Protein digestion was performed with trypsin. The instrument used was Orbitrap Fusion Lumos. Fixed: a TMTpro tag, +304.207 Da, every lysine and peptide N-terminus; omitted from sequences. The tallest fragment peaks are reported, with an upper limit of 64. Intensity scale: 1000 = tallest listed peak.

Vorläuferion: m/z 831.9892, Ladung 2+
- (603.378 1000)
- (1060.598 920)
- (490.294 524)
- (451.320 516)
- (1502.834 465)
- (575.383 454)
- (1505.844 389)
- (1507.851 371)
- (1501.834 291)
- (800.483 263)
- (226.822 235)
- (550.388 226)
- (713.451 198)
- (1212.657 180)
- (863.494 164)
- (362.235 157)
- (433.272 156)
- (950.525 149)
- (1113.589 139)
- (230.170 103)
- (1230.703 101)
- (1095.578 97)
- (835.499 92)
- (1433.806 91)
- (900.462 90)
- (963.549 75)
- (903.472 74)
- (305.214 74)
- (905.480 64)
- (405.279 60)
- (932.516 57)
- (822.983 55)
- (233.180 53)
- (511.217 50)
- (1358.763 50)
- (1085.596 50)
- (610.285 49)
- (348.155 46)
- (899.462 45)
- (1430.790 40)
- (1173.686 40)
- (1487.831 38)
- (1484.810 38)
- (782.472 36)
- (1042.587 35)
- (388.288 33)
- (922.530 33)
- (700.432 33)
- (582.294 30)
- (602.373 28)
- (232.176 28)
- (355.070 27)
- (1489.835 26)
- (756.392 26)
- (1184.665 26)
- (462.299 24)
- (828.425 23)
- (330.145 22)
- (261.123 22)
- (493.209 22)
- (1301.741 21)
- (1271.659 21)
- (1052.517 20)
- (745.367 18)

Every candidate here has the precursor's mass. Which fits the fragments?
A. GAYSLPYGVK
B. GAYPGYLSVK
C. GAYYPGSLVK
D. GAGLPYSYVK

Selected: D, GAGLPYSYVK.

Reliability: confident
Peak assignments:
internal-PY	261.12
tag ion	305.21
internal-PYS-H2O	330.15
internal-PYS	348.16
b1	362.24
a2	405.28
b2	433.27
y1	451.32
a3	462.30
b3	490.29
internal-PYSY	511.22
y2	550.39
a4	575.38
b4	603.38
internal-PYSYV	610.29
b5	700.43
y3	713.45
y4-H2O	782.47
y4	800.48
precursor-H2O++	822.98
a6	835.50
b6	863.49
a7	922.53
b7-H2O	932.52
b7	950.53
y5	963.55
y6-H2O	1042.59
y6	1060.60
a8	1085.60
b8-H2O	1095.58
b8	1113.59
y7	1173.69
a9	1184.67
b9	1212.66
y8	1230.70
y9	1301.74